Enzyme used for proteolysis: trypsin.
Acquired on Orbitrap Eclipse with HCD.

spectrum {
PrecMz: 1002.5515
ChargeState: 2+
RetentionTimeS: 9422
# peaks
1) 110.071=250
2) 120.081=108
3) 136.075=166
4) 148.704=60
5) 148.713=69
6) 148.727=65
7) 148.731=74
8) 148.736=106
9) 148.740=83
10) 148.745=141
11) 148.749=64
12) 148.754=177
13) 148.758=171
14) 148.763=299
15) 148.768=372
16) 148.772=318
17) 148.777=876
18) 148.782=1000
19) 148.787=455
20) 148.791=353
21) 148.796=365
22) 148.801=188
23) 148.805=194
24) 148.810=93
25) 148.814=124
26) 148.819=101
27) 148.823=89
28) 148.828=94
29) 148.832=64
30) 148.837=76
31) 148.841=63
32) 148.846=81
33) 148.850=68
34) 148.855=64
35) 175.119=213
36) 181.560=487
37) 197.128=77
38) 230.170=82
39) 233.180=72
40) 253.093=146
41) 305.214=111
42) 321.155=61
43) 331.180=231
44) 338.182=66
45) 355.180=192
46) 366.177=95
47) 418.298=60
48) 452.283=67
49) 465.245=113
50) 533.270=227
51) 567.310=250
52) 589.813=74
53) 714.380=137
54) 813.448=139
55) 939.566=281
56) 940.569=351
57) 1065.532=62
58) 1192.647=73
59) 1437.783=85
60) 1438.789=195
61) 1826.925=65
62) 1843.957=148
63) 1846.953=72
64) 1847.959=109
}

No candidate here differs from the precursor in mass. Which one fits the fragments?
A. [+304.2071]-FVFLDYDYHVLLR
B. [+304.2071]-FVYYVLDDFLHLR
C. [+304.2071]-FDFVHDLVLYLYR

It's C: [+304.2071]-FDFVHDLVLYLYR.

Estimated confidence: 99%
Marked peaks:
m/z 110.071: H immonium
m/z 120.081: F immonium
m/z 136.075: Y immonium
m/z 175.119: y1
m/z 305.214: cleaved tag
m/z 321.155: y2-NH3
m/z 338.182: y2
m/z 452.283: b1
m/z 533.270: b6++
m/z 567.310: b2
m/z 589.813: b7++
m/z 714.380: b3
m/z 813.448: b4
m/z 939.566: y7
m/z 1065.532: b6
m/z 1437.783: y11